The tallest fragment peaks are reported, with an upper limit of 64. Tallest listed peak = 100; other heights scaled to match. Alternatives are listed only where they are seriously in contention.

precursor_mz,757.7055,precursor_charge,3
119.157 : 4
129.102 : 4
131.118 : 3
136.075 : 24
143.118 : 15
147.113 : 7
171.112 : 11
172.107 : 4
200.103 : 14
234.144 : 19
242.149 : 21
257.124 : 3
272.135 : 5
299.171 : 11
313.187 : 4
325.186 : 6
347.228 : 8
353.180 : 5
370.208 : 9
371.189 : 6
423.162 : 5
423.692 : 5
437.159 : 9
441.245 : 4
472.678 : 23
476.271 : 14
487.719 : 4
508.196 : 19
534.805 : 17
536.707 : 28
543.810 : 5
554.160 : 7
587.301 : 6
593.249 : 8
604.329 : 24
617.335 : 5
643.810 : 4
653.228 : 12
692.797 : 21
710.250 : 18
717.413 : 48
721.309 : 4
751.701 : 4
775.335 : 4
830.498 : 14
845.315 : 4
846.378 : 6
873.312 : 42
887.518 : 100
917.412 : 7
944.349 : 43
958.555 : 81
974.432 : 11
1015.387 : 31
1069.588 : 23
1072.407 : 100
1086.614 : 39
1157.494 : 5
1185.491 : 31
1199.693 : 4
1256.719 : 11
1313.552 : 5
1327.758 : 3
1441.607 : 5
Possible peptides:
1. RDS[Phospho]DVGYAAGLQAGILQELSK (0.99)
Error: +0.1 ppm
Share of listed intensity explained: 97%
Bond coverage: 18 of 20
From protein: PhoP/Q and low Mg2+ inducible outer membrane protein H1 (oprH, G3XD11)
Organism: Pseudomonas aeruginosa
Precursor neutral mass: 2270.095 Da
Peak identities: 1072.407 [b10], 887.518 [y8], 958.555 [y9], 717.413 [y6], 944.349 [b8], 873.312 [b7], 1086.614 [y10], 1015.387 [b9], 1185.491 [b11], 536.707 [b10++], 136.075 [Y immonium], 604.329 [y5], 1069.588 [y10-NH3], 472.678 [b8++], 242.149 [internal-LQ], 692.797 [b13++], 508.196 [b9++], 234.144 [y2], 710.250 [b6], 534.805 [y10-H2O++], 143.118 [internal-GL-CO], 476.271 [y4], 200.103 [internal-QA], 830.498 [y7], 653.228 [b5], 299.171 [internal-GLQ], 974.432 [b10-H3PO4], 171.112 [internal-GL], 1256.719 [y12], 437.159 [b7++], 370.208 [internal-AGLQ], 347.228 [y3], 593.249 [b11++], 147.113 [y1], 917.412 [b9-H3PO4], 554.160 [b4], 371.189 [internal-LQE], 846.378 [b8-H3PO4], 587.301 [y5-NH3], 1157.494 [a11], 353.180 [internal-LQE-H2O], 543.810 [y10++], 272.135 [b2], 423.692 [b8-H3PO4++], 1313.552 [b12], 1441.607 [b14], 721.309 [b14++], 751.701 [parent-H2O+++], 1199.693 [y11], 487.719 [b10-H3PO4++], 643.810 [b13-H3PO4++], 845.315 [a7], 129.102 [y1-H2O], 775.335 [b7-H3PO4], 172.107 [internal-QA-CO], 313.187 [internal-LQA], 257.124 [internal-QAG], 1327.758 [y13]

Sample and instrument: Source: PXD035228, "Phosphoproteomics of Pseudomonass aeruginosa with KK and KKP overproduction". The sample originates from Pseudomonas aeruginosa PAO1. LB cultures with L-arabinose induction; urea lysis, trypsin digestion, reduction/alkylation, phosphopeptide enrichment; nano-LC (EASY-nLC 1000, 15 cm C18) with data-dependent MS/MS on Q Exactive Plus/HF; MaxQuant search. Experimental condition: strain: PAO1; genotype: overexpression of pfkA-pfkB-pfpC (KKP) from pHERD20T; treatment: L-arabinose induction; medium: LB with ampicillin. The protease here was trypsin. Spectra from Q Exactive HF, fragmentation method HCD.